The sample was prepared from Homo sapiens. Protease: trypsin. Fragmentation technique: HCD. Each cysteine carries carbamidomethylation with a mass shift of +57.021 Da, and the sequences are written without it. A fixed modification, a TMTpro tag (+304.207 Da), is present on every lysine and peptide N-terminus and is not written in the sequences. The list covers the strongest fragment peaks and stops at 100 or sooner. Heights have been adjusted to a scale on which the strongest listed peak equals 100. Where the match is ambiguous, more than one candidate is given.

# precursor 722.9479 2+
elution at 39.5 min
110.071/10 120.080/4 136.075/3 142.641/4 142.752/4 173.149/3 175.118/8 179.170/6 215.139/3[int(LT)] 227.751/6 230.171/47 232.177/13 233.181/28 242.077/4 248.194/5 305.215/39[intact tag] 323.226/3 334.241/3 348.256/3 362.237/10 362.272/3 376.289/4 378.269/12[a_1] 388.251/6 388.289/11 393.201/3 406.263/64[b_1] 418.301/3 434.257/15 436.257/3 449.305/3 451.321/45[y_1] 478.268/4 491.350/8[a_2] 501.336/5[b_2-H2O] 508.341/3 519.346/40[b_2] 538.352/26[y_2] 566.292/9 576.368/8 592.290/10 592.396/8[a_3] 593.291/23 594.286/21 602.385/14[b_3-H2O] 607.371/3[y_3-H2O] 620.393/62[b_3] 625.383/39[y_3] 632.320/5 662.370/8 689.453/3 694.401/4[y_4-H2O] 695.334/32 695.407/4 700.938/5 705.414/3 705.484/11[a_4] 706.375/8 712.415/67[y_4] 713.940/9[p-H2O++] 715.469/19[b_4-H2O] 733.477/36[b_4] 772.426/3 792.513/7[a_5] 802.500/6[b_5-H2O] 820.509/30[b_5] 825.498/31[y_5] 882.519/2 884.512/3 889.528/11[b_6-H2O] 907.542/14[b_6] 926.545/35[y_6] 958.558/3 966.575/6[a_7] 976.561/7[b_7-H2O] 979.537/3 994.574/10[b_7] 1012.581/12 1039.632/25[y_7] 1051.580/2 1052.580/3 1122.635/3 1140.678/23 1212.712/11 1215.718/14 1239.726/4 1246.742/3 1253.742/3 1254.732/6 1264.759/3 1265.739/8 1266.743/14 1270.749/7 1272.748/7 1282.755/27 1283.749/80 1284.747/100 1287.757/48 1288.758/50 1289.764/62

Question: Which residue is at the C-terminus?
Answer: K (lysine).

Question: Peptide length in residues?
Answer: Length: 8 residues.

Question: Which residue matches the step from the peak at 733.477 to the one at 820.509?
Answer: With a residue mass of 87.032, serine (S) matches the gap of 87.032.

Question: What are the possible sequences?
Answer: TLTLSSSK (99%)

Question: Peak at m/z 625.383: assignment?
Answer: m/z 625.383 represents y_3, namely the last 3 residues (SSK), charge 1+.

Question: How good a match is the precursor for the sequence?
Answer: The m/z calculates to 722.9470, so the error is +1.3 ppm.

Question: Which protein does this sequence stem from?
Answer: Calmodulin-regulated spectrin-associated protein 1 (CAMSAP1, Q5T5Y3), residues 1179 to 1186.

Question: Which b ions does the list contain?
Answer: b1, b2, b3, b4, b5, b6 and b7.